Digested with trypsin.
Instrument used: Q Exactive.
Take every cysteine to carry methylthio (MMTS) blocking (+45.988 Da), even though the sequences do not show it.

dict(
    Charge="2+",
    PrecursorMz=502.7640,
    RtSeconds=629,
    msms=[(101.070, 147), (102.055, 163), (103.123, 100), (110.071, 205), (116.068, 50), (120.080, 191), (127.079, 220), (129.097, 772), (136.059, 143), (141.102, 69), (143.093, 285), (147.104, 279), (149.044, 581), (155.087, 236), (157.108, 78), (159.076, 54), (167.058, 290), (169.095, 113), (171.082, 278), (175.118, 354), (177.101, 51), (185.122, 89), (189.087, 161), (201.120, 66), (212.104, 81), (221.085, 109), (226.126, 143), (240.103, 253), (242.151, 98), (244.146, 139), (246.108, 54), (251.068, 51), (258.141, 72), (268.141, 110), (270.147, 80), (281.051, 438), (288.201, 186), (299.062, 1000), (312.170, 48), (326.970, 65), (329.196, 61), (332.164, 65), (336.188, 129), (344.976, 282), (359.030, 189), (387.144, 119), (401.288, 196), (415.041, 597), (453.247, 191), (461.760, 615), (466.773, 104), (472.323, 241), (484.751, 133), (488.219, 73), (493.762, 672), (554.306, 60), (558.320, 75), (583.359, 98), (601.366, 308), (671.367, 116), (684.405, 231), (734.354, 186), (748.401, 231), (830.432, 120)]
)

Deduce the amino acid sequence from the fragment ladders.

Taking the precursor at m/z 502.7640 with its charge of 2+, we get a neutral mass of 1003.513 Da.

y ions in order from the C-terminus, measured from water plus a proton (19.018):
y1 175.118: +156.100 = R
y2 288.201: +113.083 = L/I
y3 401.288: +113.087 = L/I
y4 472.323: +71.035 = A
y5 601.366: +129.043 = E
y6 748.401: +147.035 = M(+15.99)
Going from the last y ion to the whole peptide (MH+): 256.12 = possibly Q + Q

These steps get as far as (256.12 Da)M[+15.9949]EALLR, leaving the gaps open. Mass does not tell L from I, so L stands for either.

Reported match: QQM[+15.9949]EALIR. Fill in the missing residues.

QQ weighs 256.117, for the gap of 256.12.
The peptide's calculated mass is 1003.512 Da.

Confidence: 0.99
Fragment matches:
493.76	precursor-H2O^2
175.12	y1
601.37	y5
472.32	y4
684.41	y6-CH4SO
748.40	y6
401.29	y3
288.20	y2
102.06	imm(E)
101.07	a1
583.36	y5-H2O
157.11	y1-H2O